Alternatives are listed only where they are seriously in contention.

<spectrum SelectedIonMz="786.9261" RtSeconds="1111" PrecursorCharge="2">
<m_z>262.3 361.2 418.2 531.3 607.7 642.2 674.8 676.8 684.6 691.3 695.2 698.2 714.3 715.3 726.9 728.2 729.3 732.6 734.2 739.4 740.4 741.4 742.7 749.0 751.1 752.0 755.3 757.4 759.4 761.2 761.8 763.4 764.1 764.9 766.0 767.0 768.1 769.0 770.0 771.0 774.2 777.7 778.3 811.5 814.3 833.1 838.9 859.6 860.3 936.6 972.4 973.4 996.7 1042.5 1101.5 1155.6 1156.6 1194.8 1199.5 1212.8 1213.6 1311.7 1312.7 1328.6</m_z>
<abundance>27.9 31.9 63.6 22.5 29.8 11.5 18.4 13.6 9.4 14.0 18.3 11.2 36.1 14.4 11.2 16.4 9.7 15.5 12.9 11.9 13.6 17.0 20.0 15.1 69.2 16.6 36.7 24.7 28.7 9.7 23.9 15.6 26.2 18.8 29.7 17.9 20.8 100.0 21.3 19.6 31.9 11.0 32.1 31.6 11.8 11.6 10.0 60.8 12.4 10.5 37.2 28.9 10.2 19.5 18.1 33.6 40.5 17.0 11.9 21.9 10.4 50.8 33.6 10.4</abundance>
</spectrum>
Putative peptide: LMEVQLAEQLGVSR
Posterior probability: 99%
Formula: C67H117N19O22S; Mass error: +2.2 ppm; Precursor neutral mass: 1571.838 Da
Matched peaks:
  262.3 y2
  361.2 y3
  418.2 y4
  531.3 y5
  714.3 b6
  715.3 b6 M+1
  757.4 a7
  778.3 parent-H2O++
  859.6 y8
  972.4 y9
  973.4 y9 M+1
  1042.5 b9
  1155.6 b10
  1199.5 y11
  1311.7 b12
  1312.7 b12 M+1
  1328.6 y12

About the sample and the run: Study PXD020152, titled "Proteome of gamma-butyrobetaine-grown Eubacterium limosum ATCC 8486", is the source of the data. The sample was prepared from Eubacterium limosum. Cells lysed (RIPA, urea/thiourea), TCA precipitated, reduced, alkylated, trypsin digested; online 2D LC (high-pH C18 in 8 fractions, then low-pH C18) on Orbitrap Fusion, data-dependent MS/MS. Recorded for this sample: strain: ATCC 8486; genome: CP019962.1; material: cells; treatment: gamma-butyrobetaine as growth substrate; dose: 50 mM; medium: defined anaerobic low salt medium. The peptides come from proteins digested with trypsin. Instrument for these spectra: Orbitrap Fusion. Fragment masses are of low resolution, good to about 0.5 m/z.